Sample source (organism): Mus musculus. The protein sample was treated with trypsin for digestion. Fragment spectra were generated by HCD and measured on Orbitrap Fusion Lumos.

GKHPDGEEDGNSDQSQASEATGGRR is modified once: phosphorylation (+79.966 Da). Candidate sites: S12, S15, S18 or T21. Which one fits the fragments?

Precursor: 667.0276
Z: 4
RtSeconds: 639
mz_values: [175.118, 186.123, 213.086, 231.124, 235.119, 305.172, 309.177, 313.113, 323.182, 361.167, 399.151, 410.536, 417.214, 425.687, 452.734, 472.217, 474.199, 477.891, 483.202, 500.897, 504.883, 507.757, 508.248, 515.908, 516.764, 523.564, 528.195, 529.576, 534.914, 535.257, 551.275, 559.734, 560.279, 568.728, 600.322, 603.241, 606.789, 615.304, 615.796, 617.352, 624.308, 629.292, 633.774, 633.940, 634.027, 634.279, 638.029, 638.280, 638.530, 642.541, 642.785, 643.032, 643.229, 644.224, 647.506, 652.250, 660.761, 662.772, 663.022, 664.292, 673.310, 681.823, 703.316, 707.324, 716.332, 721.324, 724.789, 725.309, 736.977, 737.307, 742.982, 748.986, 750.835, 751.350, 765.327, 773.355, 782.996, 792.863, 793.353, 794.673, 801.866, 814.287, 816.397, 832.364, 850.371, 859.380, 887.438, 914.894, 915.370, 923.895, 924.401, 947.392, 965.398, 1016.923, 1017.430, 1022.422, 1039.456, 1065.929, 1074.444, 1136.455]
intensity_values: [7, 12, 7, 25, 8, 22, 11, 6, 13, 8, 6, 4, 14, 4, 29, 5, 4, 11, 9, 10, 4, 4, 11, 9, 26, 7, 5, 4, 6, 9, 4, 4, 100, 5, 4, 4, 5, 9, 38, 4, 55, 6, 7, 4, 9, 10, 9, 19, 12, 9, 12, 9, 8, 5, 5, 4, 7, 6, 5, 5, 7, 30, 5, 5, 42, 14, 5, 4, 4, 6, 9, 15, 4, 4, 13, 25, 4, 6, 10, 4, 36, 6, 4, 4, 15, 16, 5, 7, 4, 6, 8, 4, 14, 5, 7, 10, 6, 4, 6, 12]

With the modification on S12 there is a fit to y_11²⁺ at 560.279, y_12²⁺ at 624.308 and y_13²⁺ at 681.823; with it on S15 there is not. It is S12, and not S18, that fits y_11²⁺ at 560.279, y_12²⁺ at 624.308 and y_13²⁺ at 681.823. With the modification on S12 there is a fit to y_11²⁺ at 560.279, y_12²⁺ at 624.308 and y_13²⁺ at 681.823; with it on T21 there is not. Assigned site S12: GKHPDGEEDGNS[Phospho]DQSQASEATGGRR.

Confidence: 98%
Explained peaks: 175.118 = y_1; 617.352 = y_6; 309.177 = y_6²⁺; 417.214 = y_8²⁺; 452.734 = y_9²⁺; 516.764 = y_10²⁺; 560.279 = y_11²⁺; 624.308 = y_12²⁺; 681.823 = y_13²⁺; 765.327 = y_14²⁺; 1065.929 = y_20²⁺; 186.123 = b_2; 323.182 = b_3; 535.257 = b_5; 721.324 = b_7; 361.167 = b_7²⁺; 850.371 = b_8; 425.687 = b_8²⁺; 965.398 = b_9; 483.202 = b_9²⁺; 1022.422 = b_10; 1136.455 = b_11; 568.728 = b_11²⁺; 600.322 = y_6-NH3; 816.397 = y_8-NH3; 887.438 = y_9-NH3; 507.757 = y_10-H2O²⁺; 508.248 = y_10-NH3²⁺; 551.275 = y_11-H2O²⁺; 615.304 = y_12-H2O²⁺; 615.796 = y_12-NH3²⁺; 673.310 = y_13-NH3²⁺; 716.332 = y_14-H3PO4²⁺; 773.355 = y_15-H3PO4²⁺; 801.866 = y_16-H3PO4²⁺; 859.380 = y_17-H3PO4²⁺; 923.895 = y_18-H3PO4²⁺; 1016.923 = y_20-H3PO4²⁺; 1074.444 = y_21-H3PO4²⁺; 305.172 = b_3-H2O; 703.316 = b_7-H2O; 832.364 = b_8-H2O; 947.392 = b_9-H2O; 474.199 = b_9-H2O²⁺; 559.734 = b_11-H2O²⁺; 603.241 = b_12-H3PO4²⁺; 643.229 = b_12-H2O²⁺; 660.761 = b_13-H3PO4²⁺; 724.789 = b_14-H3PO4²⁺; 642.541 = p-H3PO4⁴⁺; 662.772 = p-NH3⁴⁺; 213.086 = int(PD); 235.119 = int(HP); 399.151 = int(PDGE); 528.195 = int(PDGEE); 663.022 = p-NH3⁴⁺ 13C; 924.401 = y_18-H3PO4²⁺ 13C; 1017.430 = y_20-H3PO4²⁺ 13C